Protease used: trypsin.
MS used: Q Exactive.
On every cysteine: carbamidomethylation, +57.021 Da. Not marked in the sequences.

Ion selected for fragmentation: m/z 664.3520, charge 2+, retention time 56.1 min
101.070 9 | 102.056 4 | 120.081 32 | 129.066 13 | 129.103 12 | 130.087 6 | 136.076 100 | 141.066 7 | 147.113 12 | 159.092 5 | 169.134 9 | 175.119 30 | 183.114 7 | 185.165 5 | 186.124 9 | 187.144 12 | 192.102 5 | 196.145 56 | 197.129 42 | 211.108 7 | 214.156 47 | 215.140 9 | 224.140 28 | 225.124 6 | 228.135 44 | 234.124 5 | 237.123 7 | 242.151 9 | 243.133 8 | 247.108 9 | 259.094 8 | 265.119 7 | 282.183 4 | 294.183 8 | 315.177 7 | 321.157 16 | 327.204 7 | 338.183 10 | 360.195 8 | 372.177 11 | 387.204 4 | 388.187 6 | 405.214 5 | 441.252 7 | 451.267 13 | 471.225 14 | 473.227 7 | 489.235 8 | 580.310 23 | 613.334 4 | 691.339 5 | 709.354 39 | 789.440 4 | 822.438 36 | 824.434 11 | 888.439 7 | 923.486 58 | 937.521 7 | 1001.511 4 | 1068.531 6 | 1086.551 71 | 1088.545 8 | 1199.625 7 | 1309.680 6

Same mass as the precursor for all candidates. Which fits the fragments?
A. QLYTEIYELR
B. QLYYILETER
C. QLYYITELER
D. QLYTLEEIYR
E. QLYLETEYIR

Result: D, QLYTLEEIYR. The matched b and y ions number 8 for A, 6 for B, 6 for C, 11 for D and 8 for E.

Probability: 99%
Peak annotations:
m/z 101.070: a1
m/z 102.056: imm(E)
m/z 136.076: imm(Y)
m/z 175.119: y1
m/z 187.144: int(TL-CO)
m/z 197.129: int(TL-H2O)
m/z 214.156: a2
m/z 215.140: int(TL)
m/z 224.140: b2-H2O
m/z 225.124: b2-NH3
m/z 237.123: int(YT-CO)
m/z 242.151: b2
m/z 243.133: int(LE)
m/z 247.108: int(YT-H2O)
m/z 259.094: int(EE)
m/z 265.119: int(YT)
m/z 321.157: y2-NH3
m/z 338.183: y2
m/z 372.177: int(LEE)
m/z 387.204: b3-H2O
m/z 388.187: b3-NH3
m/z 405.214: b3
m/z 451.267: y3
m/z 473.227: int(TLEE)
m/z 489.235: b4-NH3
m/z 580.310: y4
m/z 691.339: y5-H2O
m/z 709.354: y5
m/z 822.438: y6
m/z 923.486: y7
m/z 1068.531: y8-H2O
m/z 1086.551: y8
m/z 1199.625: y9